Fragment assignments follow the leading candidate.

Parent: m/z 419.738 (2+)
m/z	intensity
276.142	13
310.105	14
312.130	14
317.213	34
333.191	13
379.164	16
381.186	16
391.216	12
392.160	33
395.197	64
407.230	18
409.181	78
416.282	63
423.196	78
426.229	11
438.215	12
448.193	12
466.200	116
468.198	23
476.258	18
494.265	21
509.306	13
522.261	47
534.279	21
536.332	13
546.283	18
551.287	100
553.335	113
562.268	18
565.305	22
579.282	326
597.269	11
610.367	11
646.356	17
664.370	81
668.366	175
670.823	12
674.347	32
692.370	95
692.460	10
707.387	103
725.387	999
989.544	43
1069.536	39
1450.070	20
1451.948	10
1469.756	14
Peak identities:
317.213: y3 +GIK
416.282: y4 +V
553.335: y5 +H
668.366: y6 +D
725.387: y7 +G
423.196: b4
522.261: b5 +V
579.282: b6 +G
692.370: b7 +I
674.347: b7-18
395.197: a4
494.265: a5
551.287: a6
664.370: a7
409.181: GDHV internal
Plausible peptides: {"LGDHVGIK": 0.99}
Modifications: none
Calculated mass: 837.4709 Da
Share of listed intensity explained: 76%
Cleavages seen: 7 of 7
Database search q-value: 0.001
From protein: alcohol dehydrogenase (PDIGIT_LOCUS2029, A0A9W4U311)
Organism: Periconia digitata
Neutral mass: 837.461 Da
Stretches of unproven order: none

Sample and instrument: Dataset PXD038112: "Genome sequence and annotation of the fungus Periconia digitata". Sampled organism(s): Periconia digitata. The sample: strain: Y3 (CNCM I-4278); material: mycelium. Digestion was done with trypsin. Acquisition was done on timsTOF Pro.